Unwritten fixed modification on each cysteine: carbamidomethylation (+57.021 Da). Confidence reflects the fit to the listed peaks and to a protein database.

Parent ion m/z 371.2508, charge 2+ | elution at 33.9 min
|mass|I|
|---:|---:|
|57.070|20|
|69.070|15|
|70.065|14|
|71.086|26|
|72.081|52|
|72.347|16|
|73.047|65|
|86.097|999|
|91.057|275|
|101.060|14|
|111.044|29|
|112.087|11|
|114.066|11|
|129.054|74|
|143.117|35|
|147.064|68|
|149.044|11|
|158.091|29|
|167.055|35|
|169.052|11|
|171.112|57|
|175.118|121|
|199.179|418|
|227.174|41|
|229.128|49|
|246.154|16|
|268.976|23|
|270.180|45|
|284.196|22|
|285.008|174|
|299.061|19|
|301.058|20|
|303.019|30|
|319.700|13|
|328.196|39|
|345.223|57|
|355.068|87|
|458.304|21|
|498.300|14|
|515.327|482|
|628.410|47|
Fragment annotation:
175.118,y1 +R
246.154,y2 +A
345.223,y3 +V
458.304,y4 +I
515.327,y5 +G
628.410,y6 +I
227.174,b2 +LI
284.196,b3 +G
158.091,y1-NH3
229.128,y2-NH3
328.196,y3-NH3
498.300,y5-NH3
199.179,a2
143.117,int(IG-CO)
171.112,int(IG)
270.180,int(GIV)
72.081,imm(V)
86.097,imm(L/I)
112.087,imm(R-NH3)
Candidate peptides: {"LIGIVAR": "99%"}
Monoisotopic mass: 740.4909 Da
Precursor error: -5.1 ppm
Explained intensity: 71%
Cleavages seen: 6 of 6
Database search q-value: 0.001
Protein match: CBS domain-containing protein (NITMOv2_3859, A0A0K2GH30)
Organism: Nitrospira moscoviensis
Neutral mass: 740.487 Da
Order taken from the database: none

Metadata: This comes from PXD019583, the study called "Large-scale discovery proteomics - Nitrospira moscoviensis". The sample analysed here came from Nitrospira moscoviensis. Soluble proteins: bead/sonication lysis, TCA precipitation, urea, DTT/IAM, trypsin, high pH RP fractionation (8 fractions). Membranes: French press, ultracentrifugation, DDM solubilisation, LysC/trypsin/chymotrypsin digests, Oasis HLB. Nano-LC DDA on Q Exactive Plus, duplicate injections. Sample details: run type: fraction series; strain: M-1; genome: NZ_CP011801.1; material: cells; medium: NOB mineral salts medium with nitrite; setting: membrane bioreactor, steady state; extract: soluble protein fraction, high pH reversed-phase fractionated; fraction: high pH fraction 7. The digestion used trypsin.